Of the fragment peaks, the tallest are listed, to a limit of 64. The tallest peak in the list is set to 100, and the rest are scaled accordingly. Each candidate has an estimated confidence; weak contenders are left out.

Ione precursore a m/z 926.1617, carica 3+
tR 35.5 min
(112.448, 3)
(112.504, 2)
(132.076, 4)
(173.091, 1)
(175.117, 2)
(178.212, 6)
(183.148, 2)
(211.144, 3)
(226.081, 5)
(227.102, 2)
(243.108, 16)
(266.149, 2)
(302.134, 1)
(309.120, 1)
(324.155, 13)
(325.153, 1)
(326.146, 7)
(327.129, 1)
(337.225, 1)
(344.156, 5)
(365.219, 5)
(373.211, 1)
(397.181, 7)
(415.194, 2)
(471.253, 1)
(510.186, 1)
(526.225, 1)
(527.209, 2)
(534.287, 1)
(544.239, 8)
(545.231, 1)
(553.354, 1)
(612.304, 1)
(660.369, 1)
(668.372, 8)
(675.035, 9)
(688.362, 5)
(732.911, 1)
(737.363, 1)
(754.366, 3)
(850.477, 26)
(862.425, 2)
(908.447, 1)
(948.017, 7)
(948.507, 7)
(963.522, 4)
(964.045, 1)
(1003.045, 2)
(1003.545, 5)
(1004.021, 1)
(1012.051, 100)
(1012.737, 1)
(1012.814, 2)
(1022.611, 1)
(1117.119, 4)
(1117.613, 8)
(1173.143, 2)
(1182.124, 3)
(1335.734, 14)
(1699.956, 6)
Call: NQTAEPLPPEPPAVPSEVELQHLRK
Assignment confidence: 90%
Elemental formula: C123H198N34O39
Calculated monoisotopic mass: 2775.4555 Da
Intensity explained: 79%
Bond coverage: 10 of 24
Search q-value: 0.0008
Peak labels:
y4: 553.354
y8: 1022.611
y11 +PSE: 1335.734
y11 2+: 668.372
y15: 1699.956
y15 2+: 850.477
y17 2+ +PE: 963.522
y18 2+ +P: 1012.051
y20 2+ +PL: 1117.119
b2 +NQ: 243.108
b3 +T: 344.156
b4 +A: 415.194
b5 +E: 544.239
b7 +PL: 754.366
y18-H2O 2+: 1003.045
y18-NH3 2+: 1003.545
b2-NH3: 226.081
b3-H2O: 326.146
b3-NH3: 327.129
b4-H2O: 397.181
b5-H2O: 526.225
b5-NH3: 527.209
internal TA: 173.091
internal PL-CO: 183.148
internal PL: 211.144
internal EP: 227.102
internal PPA: 266.149
internal TAE: 302.134
internal PPE: 324.155
internal PPAV: 365.219
internal PLPPE: 534.287
internal PPE M+1: 325.153
y20 2+ M+1: 1117.613

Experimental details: Sample details: run type: standard; material: synthetic tryptic peptide pool. Which instrument and fragmentation? Orbitrap Fusion ETD and HCD. The peptides are synthetic standards.